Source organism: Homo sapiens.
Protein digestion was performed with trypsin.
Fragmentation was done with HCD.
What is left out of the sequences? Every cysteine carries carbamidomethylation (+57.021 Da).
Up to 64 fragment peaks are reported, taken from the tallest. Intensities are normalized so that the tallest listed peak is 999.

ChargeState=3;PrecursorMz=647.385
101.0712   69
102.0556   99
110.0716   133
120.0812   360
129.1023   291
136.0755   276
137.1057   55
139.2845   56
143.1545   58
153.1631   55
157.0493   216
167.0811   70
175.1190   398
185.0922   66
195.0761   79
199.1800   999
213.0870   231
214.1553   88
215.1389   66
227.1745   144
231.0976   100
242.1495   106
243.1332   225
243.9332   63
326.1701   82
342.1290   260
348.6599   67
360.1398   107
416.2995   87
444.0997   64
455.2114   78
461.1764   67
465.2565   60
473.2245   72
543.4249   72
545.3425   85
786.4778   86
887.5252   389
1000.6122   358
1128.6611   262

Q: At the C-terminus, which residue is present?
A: Arginine, symbol R.

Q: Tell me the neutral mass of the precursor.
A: In daltons, 1939.133, from (m/z − 1.00728) × 3.

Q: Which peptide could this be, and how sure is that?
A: LIETELLQLTQLELKR
How sure: firm, 99%

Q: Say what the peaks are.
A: 199.18 [a2] | 175.12 [y1] | 887.53 [y7] | 1000.61 [y8] | 1128.66 [y9] | 342.13 [internal ETE-H2O] | 213.09 [internal ET-H2O] | 243.13 [internal IE] | 227.17 [b2] | 360.14 [internal ETE] | 242.15 [internal LQ] | 231.10 [internal ET] | 102.06 [immonium E] | 214.16 [internal LQ-CO] | 416.30 [y3] | 786.48 [y6] | 545.34 [y4] | 473.22 [internal IETE] | 101.07 [immonium Q] | 215.14 [internal LT]

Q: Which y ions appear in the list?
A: y1, y3, y4, y6, y7, y8 and y9.